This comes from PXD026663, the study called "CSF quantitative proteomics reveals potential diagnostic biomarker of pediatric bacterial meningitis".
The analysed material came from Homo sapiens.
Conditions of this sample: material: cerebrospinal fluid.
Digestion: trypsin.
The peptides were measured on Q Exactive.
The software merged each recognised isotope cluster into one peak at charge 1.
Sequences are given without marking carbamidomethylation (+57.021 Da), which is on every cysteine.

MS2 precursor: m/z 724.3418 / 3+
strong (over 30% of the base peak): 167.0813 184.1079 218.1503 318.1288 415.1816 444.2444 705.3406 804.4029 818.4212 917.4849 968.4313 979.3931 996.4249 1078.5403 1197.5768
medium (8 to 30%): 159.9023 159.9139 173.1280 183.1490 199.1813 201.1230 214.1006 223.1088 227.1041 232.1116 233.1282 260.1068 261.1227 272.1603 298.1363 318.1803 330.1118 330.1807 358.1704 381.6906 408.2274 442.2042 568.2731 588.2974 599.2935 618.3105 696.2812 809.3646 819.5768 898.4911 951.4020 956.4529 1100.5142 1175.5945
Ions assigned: nothing assigned
Match: not identified